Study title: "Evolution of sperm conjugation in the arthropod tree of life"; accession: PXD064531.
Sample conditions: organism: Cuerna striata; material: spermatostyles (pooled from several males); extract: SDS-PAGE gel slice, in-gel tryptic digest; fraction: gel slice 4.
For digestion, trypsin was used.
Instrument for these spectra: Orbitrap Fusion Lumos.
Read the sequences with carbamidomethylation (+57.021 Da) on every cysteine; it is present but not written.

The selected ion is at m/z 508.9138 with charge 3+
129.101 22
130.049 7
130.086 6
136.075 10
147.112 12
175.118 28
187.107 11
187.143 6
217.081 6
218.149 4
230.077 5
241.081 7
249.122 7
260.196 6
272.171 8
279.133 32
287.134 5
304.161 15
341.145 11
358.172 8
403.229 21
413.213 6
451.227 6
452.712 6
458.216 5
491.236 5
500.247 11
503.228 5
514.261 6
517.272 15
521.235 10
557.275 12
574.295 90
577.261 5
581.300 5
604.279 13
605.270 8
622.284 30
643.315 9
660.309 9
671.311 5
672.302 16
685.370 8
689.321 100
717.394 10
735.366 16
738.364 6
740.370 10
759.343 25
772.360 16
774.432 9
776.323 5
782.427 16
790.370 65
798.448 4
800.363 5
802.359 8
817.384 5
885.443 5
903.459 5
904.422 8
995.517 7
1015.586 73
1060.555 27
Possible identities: {"NDKYTLTDGNVER": "high, 99%"}
Calculated mass: 1523.7216 Da
Intensity explained: 51%
Bond coverage: 11 of 12
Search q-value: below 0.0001
Protein: Uncharacterized protein (g.22117, A0A1B6EJT4)
Position in protein: 73-85
Neutral mass: 1523.720 Da
Ions assigned:
- 136.075: immonium Y
- 175.118: y1
- 217.081: internal TD
- 230.077: b2
- 287.134: y2-NH3
- 304.161: y2
- 341.145: b3-NH3
- 358.172: b3
- 403.229: y3
- 500.247: y4-NH3
- 503.228: b4-H2O
- 517.272: y4
- 521.235: b4
- 574.295: y5
- 622.284: b5
- 671.311: y6-H2O
- 689.321: y6
- 735.366: b6
- 772.360: y7-H2O
- 790.370: y7
- 885.443: y8-H2O
- 903.459: y8